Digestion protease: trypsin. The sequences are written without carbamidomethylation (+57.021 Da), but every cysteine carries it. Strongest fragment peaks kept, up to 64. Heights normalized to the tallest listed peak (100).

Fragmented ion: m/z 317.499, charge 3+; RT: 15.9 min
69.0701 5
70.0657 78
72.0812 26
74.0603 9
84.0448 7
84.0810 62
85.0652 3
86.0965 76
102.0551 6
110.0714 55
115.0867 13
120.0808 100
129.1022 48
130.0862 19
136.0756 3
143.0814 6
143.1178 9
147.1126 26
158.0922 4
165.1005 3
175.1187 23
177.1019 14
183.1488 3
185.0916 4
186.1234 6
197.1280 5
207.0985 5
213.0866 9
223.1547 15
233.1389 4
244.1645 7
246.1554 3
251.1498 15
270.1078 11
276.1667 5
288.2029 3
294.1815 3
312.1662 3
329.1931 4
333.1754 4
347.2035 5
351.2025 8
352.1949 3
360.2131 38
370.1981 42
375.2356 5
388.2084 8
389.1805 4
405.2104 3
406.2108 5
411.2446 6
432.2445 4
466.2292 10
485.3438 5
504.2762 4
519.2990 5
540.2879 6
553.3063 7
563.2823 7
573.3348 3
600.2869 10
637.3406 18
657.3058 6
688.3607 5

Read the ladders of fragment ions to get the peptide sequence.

The precursor ion (m/z 317.499, charge 3+) has a neutral mass of 949.475 Da.

From the C-terminus, the y series, with water plus one proton (19.018) as its origin:
y1 147.1126: +128.0948 = K
y2 294.1815: +147.0689 = F
y3 351.2025: +57.0210 = G
y4 466.2292: +115.0267 = D
y5 563.2823: +97.0531 = P
Step from the last y ion to MH+: 387.20 = a stretch of undetermined residues

b ions in order from the N-terminus, measured from a proton (1.007):
b2 251.1498: +250.1425 = perhaps H + L/I (order unknown)
b3 388.2084: +137.0586 = H
b5 600.2869: +212.0785 = perhaps D + P (order unknown)
b6 657.3058: +57.0189 = G
MH+ - H2O - last b ion: 275.17 = perhaps F + K (order unknown)

From these steps alone: <gap 250.1425>HPDGFK.

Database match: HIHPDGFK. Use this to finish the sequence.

HI weighs 250.143, for the gap of 250.1425.
Total: 949.477 Da calculated, 949.475 Da from the precursor.

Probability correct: 0.99
Assignments: 70.0657 imm. P; 74.0603 y1++; 84.0810 imm. K-NH3; 86.0965 imm. L/I; 110.0714 imm. H; 120.0808 imm. F; 129.1022 y1-H2O; 130.0862 y1-NH3; 147.1126 y1; 185.0916 int. PD-CO; 213.0866 int. PD; 223.1547 a2; 233.1389 b2-H2O; 251.1498 b2; 270.1078 int. PDG; 294.1815 y2; 351.2025 y3; 360.2131 a3; 370.1981 b3-H2O; 388.2084 b3; 466.2292 y4; 563.2823 y5; 600.2869 b5; 657.3058 b6